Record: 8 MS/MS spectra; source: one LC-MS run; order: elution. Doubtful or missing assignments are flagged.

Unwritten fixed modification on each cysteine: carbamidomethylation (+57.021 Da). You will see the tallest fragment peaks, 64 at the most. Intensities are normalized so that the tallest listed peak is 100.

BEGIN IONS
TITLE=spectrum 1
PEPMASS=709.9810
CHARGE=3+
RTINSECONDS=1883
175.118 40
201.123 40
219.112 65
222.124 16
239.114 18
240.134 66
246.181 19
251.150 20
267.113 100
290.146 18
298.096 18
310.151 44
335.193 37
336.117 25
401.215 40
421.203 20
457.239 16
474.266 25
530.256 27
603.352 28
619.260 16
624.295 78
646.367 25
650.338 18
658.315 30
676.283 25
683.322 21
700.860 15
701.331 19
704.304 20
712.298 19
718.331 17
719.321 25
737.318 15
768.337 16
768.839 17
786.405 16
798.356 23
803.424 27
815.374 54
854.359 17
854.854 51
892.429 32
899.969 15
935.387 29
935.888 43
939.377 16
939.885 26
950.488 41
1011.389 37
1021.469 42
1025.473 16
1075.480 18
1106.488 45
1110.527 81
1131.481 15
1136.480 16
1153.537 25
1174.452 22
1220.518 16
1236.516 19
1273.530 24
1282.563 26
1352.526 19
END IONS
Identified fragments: y1 at 175.118, b2-H2O at 240.134, y3 at 401.215, b3 at 421.203, y4 at 530.256, y5 at 658.315, y6 at 786.405, b14-H2O²⁺ at 854.854, y15²⁺ at 935.387, y15²⁺+i at 935.888, y8 at 1075.480
ID: EKYGDLADCCEKQEPER at M+1 0.99
Formula: C86H135N25O34S2; Observed mass: 2126.921 Da (M+1 peak); Order not shown by the fragments: E1-K2, G4-C9, C10-E11, P15-E16

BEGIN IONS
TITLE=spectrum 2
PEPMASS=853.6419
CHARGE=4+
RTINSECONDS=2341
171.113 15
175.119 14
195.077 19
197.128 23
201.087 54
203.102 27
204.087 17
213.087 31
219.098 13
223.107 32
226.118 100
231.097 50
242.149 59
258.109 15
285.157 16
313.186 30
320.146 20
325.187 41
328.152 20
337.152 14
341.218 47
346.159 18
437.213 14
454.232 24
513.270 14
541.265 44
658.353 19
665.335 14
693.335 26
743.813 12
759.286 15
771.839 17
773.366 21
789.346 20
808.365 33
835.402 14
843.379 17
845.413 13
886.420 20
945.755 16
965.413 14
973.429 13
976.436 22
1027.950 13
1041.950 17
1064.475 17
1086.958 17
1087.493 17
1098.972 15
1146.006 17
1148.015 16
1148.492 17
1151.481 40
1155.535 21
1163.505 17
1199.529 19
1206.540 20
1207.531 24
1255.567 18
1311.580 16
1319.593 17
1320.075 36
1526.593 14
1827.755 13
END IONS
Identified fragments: y2-H2O at 201.087, y2 at 219.098, b3 at 242.149, b4 at 313.186, y3 at 320.146, int(PQV) at 325.187, int(PQVE) at 454.232, a8 at 665.335, b8 at 693.335, y7 at 773.366, b23³⁺ at 789.346, b24³⁺ at 808.365, y18²⁺ at 973.429, b11 at 976.436, b22²⁺ at 1148.015, b13 at 1206.540, b25²⁺ at 1255.567, b26²⁺ at 1319.593
ID: AAVAAGDHPADTEMKDEQKN(deam)DVAGSQPQVETEA at M+1 0.70; alternatively AAVAAGDHPADTEMKDEQ(deam)KNDVAGSQPQVETEA at M+1 0.20
Observed mass: 3410.538 Da (M+1 peak)

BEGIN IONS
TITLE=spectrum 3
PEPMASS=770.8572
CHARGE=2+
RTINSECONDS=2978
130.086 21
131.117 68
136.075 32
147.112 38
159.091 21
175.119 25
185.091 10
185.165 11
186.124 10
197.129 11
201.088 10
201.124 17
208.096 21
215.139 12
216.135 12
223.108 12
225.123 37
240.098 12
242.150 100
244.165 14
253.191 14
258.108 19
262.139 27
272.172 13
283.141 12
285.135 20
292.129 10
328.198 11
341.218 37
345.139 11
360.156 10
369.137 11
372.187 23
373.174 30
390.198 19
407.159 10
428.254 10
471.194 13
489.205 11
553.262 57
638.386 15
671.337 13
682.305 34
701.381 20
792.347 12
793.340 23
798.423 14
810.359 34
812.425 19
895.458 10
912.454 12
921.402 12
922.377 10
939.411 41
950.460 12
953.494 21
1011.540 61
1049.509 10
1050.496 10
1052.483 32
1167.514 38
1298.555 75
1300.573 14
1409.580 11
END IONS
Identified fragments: y1-NH3 at 130.086, imm Y at 136.075, y1 at 147.112, b2-NH3 at 225.123, int(EQ-H2O) at 240.098, b2 at 242.150, int(EQ) at 258.108, y2 at 262.139, int(YQ) at 292.129, int(MDL) at 360.156, y3-H2O at 372.187, y3-NH3 at 373.174, y3 at 390.198, int(YQD) at 407.159, b4-NH3 at 471.194, y4 at 553.262, y5 at 682.305, y6-H2O at 792.347, y6-NH3 at 793.340, y6 at 810.359, y7-H2O at 921.402, y7-NH3 at 922.377, y7 at 939.411, y8 at 1052.483, y9 at 1167.514, y10 at 1298.555, y11-NH3 at 1409.580
ID: LQMDLEQEYQDK at M+1 0.99
Formula: C65H102N16O25S; Observed mass: 1539.700 Da (M+1 peak); Order not shown by the fragments: L1-Q2

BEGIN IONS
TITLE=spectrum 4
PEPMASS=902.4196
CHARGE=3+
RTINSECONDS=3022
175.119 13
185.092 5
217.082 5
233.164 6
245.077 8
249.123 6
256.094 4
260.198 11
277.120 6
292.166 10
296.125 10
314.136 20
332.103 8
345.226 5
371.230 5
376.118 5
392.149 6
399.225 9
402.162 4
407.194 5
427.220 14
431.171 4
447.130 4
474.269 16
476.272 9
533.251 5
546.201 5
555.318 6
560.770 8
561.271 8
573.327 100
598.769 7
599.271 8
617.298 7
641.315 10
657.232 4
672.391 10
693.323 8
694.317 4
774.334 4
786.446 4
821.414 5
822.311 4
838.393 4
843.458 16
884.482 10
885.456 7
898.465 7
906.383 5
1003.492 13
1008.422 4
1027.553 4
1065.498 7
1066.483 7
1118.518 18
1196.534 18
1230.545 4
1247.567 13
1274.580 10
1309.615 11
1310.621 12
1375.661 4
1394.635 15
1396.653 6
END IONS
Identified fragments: int(PS) at 185.092, int(SE) at 217.082, int(DE) at 245.077, int(FE-CO) at 249.123, y2 at 260.198, int(FE) at 277.120, b2 at 292.166, int(PSE-H2O) at 296.125, int(PSE) at 314.136, int(CGN) at 332.103, y3-H2O at 371.230, int(DEM) at 376.118, int(FED) at 392.149, int(DSAQ) at 402.162, b3 at 407.194, int(PSEI) at 427.220, int(CGNV) at 431.171, int(DCGN) at 447.130, y4 at 476.272, b9²⁺ at 533.251, y5-H2O at 555.318, y5 at 573.327, b10²⁺ at 598.769, b10²⁺+i at 599.271, y6 at 672.391, b6 at 693.323, y7 at 786.446, b7 at 821.414, y8 at 843.458, y9 at 1003.492, b9 at 1065.498, y10 at 1118.518, b10 at 1196.534, y11-NH3 at 1230.545, y11 at 1247.567, b11 at 1309.615, b11+i at 1310.621, y12 at 1394.635
ID: YKDSAQKDEMIFEDCGNVPSEIK at M+2 0.99
Formula: C115H179N29O42S2; Observed mass: 2704.237 Da (M+2 peak); Order not shown by the fragments: Y1-K2, S4-Q6, D8-E9, S20-E21, I22-K23

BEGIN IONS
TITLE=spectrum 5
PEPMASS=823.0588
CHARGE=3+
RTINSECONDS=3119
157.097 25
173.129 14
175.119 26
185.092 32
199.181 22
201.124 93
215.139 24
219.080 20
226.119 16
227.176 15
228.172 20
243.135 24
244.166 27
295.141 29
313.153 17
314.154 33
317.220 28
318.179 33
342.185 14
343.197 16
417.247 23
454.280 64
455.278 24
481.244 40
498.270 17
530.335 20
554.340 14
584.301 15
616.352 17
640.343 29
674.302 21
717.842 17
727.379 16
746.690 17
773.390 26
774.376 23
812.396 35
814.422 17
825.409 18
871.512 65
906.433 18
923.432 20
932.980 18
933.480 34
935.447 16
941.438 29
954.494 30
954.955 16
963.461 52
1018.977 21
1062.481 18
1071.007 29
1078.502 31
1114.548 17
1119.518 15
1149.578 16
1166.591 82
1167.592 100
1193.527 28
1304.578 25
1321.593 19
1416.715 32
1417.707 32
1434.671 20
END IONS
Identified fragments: a2 at 201.124, int(PSQ-H2O) at 295.141, int(PSQ) at 313.153, y3 at 317.220, y4 at 454.280, y6 at 640.343, y13²⁺ at 717.842, y21³⁺ at 746.690, y14²⁺ at 774.376, y8 at 812.396, y16²⁺ at 906.433, y9-H2O at 923.432, y9 at 941.438, y18-NH3²⁺ at 954.955, y18²⁺ at 963.461, y19-NH3²⁺ at 1018.977, y20-NH3²⁺ at 1062.481, y20²⁺ at 1071.007, y10 at 1078.502, y11 at 1193.527, y12 at 1321.593, y13 at 1434.671
ID: DLPSQGGYTLLQDHEGDADHGLK at M+1 0.99
Formula: C105H160N30O39; Observed mass: 2466.155 Da (M+1 peak); Order not shown by the fragments: D1-L2, S4-Q5, Y8-T9, G16-D17, A18-D19, G21-K23

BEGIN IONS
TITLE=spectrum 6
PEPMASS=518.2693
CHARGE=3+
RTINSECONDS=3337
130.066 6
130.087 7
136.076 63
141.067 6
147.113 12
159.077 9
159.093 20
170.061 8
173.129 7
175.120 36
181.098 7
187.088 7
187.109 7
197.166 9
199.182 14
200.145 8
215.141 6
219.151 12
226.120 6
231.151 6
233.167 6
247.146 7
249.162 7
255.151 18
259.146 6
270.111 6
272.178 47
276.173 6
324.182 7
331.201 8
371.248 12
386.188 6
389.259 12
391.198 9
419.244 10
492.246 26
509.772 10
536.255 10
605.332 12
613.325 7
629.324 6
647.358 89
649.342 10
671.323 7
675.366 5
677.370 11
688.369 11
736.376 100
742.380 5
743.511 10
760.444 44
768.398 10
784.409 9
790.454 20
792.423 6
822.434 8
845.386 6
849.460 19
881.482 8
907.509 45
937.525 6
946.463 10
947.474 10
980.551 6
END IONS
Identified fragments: imm Y at 136.076, a2 at 159.077, y1 at 175.120, b3-H2O at 270.111, int(TFH) at 386.188, y3 at 391.198, y4 at 492.246, y5 at 605.332, b6 at 671.323, y6 at 768.398, b7 at 784.409, y7 at 881.482, b8 at 947.474, y8 at 980.551
ID: GETFHVLYLTTDR at M+1 0.98
Formula: C70H106N18O22; Observed mass: 1551.786 Da (M+1 peak); Order not shown by the fragments: G1-H5, T11-D12

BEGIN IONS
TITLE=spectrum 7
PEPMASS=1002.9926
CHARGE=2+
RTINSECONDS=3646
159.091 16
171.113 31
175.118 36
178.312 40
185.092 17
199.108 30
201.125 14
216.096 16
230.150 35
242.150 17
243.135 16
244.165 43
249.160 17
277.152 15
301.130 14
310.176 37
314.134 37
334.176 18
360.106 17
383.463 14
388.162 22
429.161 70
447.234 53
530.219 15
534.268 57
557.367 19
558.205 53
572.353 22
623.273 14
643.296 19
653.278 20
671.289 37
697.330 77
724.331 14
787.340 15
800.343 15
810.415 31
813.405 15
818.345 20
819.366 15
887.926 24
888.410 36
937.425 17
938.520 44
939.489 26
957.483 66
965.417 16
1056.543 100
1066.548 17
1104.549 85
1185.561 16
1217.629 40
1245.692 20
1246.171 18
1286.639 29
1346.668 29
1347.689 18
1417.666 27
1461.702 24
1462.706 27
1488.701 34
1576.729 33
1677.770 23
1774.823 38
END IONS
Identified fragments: b2 at 230.150, y2 at 310.176, int(PTD) at 314.134, int(DDE) at 360.106, int(YSH) at 388.162, int(PTDD) at 429.161, y3 at 447.234, y4 at 534.268, int(PTDDE) at 558.205, int(PTDDEL) at 671.289, y5 at 697.330, b7 at 787.340, y6 at 810.415, y14²⁺ at 887.926, y7 at 957.483, y8 at 1104.549, y9 at 1217.629, y10 at 1346.668, y11 at 1461.702, y11+i at 1462.706, y12 at 1576.729, y13 at 1677.770, y14 at 1774.823
ID: TKPTDDELFFIYSHYK at M+1 0.99
Formula: C95H134N20O28; Observed mass: 2003.971 Da (M+1 peak); Order not shown by the fragments: T1-K2, Y15-K16

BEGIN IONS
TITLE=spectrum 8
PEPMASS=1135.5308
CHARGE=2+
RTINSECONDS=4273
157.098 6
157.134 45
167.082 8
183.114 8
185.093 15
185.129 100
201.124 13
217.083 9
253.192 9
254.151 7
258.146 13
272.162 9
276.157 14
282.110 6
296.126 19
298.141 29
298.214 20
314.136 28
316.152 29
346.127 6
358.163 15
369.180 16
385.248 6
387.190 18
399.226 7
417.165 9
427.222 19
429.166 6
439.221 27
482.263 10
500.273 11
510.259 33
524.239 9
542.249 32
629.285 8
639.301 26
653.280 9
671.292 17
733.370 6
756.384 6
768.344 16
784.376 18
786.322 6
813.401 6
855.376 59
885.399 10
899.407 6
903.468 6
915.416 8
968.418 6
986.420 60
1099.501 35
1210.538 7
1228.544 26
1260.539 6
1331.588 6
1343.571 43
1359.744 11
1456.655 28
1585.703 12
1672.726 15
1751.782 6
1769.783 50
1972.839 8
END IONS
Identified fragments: int(PS-CO) at 157.098, a2 at 157.134, int(PS-H2O) at 167.082, int(LS-H2O) at 183.114, int(PS) at 185.093, b2 at 185.129, int(LS) at 201.124, int(SE) at 217.083, int(ALS-H2O) at 254.151, y2-H2O at 258.146, int(ALS) at 272.162, y2 at 276.157, int(PSE-H2O) at 296.126, int(LSD-H2O) at 298.141, b3 at 298.214, int(PSE) at 314.136, int(LSD) at 316.152, int(SEE) at 346.127, int(ELD) at 358.163, b4 at 385.248, int(ALSD) at 387.190, int(SEEA) at 417.165, int(PSEL) at 427.222, int(DPSE) at 429.166, y3 at 439.221, b5-H2O at 482.263, b5 at 500.273, y4 at 510.259, int(PSELD) at 542.249, y5 at 639.301, int(PSELDE) at 671.292, y6 at 768.344, b8 at 813.401, y7 at 855.376, y15²⁺ at 885.399, y8 at 986.420, y9 at 1099.501, y10-H2O at 1210.538, y10 at 1228.544, y11 at 1343.571, y12 at 1456.655, y13 at 1585.703, y14 at 1672.726, y15-H2O at 1751.782, y15 at 1769.783
ID: IALSDPSELDELMSEEAYEK at M+1 0.99
Formula: C97H153N21O39S; Observed mass: 2269.047 Da (M+1 peak); Order not shown by the fragments: I1-A2, E19-K20

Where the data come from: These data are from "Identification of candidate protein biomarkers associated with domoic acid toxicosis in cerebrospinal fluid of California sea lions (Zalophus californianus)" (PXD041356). Taxonomy: Zalophus californianus. Proteomics of cerebrospinal fluid from stranded California sea lions to find candidate biomarkers of domoic acid toxicosis. Animals were grouped as acute toxicosis (n=8), chronic toxicosis (n=19) or no toxicosis (n=13), with 40 post-mortem CSF samples analysed label-free. Sample conditions: material: cerebrospinal fluid; setting: stranded animals in rehabilitation, collected post-mortem. The protein sample was treated with trypsin for digestion. Which instrument? Orbitrap Fusion Lumos.